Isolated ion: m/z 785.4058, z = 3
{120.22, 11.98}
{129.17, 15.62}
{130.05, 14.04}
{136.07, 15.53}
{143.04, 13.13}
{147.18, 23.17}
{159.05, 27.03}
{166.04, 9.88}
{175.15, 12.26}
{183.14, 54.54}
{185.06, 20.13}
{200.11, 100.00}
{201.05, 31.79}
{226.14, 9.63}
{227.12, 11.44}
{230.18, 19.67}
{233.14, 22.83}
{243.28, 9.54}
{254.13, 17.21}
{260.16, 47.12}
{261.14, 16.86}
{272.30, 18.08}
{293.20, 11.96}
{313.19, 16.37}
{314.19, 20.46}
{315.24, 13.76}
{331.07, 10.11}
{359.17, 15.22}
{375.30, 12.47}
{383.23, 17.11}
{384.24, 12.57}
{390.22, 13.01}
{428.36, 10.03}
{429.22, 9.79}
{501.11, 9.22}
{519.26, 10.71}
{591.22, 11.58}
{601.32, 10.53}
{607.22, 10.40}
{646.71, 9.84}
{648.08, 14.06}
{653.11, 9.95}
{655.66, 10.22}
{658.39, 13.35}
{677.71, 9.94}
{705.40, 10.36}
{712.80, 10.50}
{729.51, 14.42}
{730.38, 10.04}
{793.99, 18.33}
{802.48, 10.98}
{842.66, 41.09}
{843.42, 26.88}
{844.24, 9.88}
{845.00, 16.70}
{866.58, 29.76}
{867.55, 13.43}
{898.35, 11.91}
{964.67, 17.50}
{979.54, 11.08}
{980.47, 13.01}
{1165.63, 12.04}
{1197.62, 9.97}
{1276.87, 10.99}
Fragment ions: 147.18 y1; 260.16 y2; 375.30 y3; 601.32 y5; 658.39 y6; 729.51 y7; 866.58 y8; 979.54 y9; 1165.63 y10; 648.08 y11++; 793.99 y13++; 842.66 y14++; 200.11 b2; 313.19 b3; 129.17 y1-H2O; 183.14 b2-NH3; 383.23 b4-NH3; 136.07 imm Y; 159.05 imm W; 867.55 y8 iso1
Best match: AQLSAAEPYEEWLHAGLLDLK
Confidence: firm
Competing matches: none
PTMs: none | Monoisotopic mass: 2353.1954 Da | Precursor mass error: +0.1 ppm | Share of listed intensity explained: 46% | Bonds covered: 14 of 20 | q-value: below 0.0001 | Organism: Mycolicibacterium smegmatis | Measured neutral mass: 2353.196 Da | Order taken from the database: A1-Q2, S4-E7, Y9-E10

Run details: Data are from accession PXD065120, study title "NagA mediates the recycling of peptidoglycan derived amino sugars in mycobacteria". Origin (species): Mycolicibacterium smegmatis. Sample conditions: material: whole cells; medium: Middlebrook 7H9; time: mid-exponential phase (OD600 0.8); genotype: nagA deletion mutant. Proteins were subjected to digestion with trypsin. Acquisition was done on Orbitrap Fusion. Expect fragment mass errors of up to 0.5 m/z.